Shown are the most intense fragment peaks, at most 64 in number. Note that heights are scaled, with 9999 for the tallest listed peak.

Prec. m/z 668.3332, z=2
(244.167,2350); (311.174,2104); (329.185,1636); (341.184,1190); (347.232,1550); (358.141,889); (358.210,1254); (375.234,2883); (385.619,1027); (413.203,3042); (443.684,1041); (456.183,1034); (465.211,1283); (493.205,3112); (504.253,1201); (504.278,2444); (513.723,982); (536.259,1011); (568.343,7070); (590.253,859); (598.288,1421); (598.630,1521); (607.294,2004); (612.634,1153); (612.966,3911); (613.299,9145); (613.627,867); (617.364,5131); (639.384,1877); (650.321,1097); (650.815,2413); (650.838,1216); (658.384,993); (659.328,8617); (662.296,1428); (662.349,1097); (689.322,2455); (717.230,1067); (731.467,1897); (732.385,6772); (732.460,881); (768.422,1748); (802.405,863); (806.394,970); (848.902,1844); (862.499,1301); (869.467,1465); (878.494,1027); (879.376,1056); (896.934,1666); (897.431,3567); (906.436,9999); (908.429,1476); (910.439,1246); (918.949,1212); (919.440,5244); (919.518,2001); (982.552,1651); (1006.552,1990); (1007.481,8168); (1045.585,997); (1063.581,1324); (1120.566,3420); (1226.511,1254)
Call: QSLTC[+71.0371]DLESLR (high)
Mods: propionamide on C5
Elemental formula: C54H94N16O21S
Intensity explained: 38%
Bonds covered: 7 of 10
Protein match: Glial fibrillary acidic protein (GFAP, P14136)
Protein positions: 290-300
Taxon: Homo sapiens
Observed mass: 1334.652 Da
Residues the ladder does not order: Q1-S2, S9-R11
Interpreted peaks: 311.174 = b3-18 | 329.185 = b3 | 358.210 = y3-17 | 375.234 = y3 | 413.203 = b4-17 | 504.253 = y8^2+ | 504.278 = y4 | 617.364 = y5 | 659.328 = precursor-18^2+ | 732.385 = y6 | 906.436 = y7 | 1007.481 = y8 | 1120.566 = y9

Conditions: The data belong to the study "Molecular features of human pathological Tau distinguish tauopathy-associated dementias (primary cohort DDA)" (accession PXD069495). The sample was taken from Homo sapiens. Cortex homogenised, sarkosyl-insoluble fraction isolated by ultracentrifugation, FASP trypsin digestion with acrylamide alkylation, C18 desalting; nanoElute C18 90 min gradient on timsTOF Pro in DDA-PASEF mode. Recorded for this sample: material: cerebral cortex; clinical group: chronic traumatic encephalopathy; extract: sarkosyl-insoluble fraction. The peptides come from proteins digested with trypsin. Mass spectrometer used: timsTOF Pro.